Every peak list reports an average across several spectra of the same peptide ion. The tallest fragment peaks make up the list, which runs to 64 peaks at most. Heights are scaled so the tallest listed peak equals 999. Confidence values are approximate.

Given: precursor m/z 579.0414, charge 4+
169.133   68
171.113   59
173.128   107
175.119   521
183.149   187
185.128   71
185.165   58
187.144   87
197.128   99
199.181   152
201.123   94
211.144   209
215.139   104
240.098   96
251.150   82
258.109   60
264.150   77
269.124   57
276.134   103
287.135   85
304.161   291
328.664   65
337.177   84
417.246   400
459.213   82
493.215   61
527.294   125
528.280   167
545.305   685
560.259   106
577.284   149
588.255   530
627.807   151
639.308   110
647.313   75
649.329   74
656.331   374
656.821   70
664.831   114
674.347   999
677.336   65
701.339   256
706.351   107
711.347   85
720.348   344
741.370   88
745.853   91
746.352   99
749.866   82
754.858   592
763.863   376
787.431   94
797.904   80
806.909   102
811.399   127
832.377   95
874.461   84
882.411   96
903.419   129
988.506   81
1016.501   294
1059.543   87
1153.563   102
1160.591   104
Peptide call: GRMNELMALHTGQSLEQIER
How sure: 99%
Lower-ranked matches: none found
Mods: none | Calculated monoisotopic mass: 2312.1365 Da | Backbone bonds with an ion: 15 of 19 | From protein: ATP-dependent Clp protease proteolytic subunit (clpP, P0A6G7) | Residues: 161-180 | Protein's organism: Escherichia coli | Order not shown by the fragments: G1-N4, G12-Q13
Labelled peaks: 674.347 y5, 545.305 y4, 754.858 b14-H2O^2+, 588.255 b5, 175.119 y1, 417.246 y3, 763.863 b14^2+, 720.348 b13^2+, 1016.501 b9, 304.161 y2, 701.339 b6, 528.280 y4-NH3, 627.807 b11^2+, 577.284 b10^2+, 903.419 b8, 811.399 b15-H2O^2+, 527.294 y4-H2O, 173.128 int. SL-CO, 560.259 a5, 1160.591 y10, 1153.563 b10, 806.909 y14^2+, 240.098 int. EQ-H2O, 832.377 b7, 201.123 int. SL, 787.431 y6, 1059.543 y9, 287.135 y2-NH3, 711.347 b13-H2O^2+, 874.461 y7, 459.213 b4, 251.150 int. LH, 988.506 a9, 797.904 y14-H2O^2+, 264.150 y4-H2O^2+, 647.313 b12-H2O^2+, 649.329 y11^2+, 185.128 int. AL, 258.109 int. EQ

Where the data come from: The biological source of the sample is Escherichia coli. Peptides were fragmented with HCD.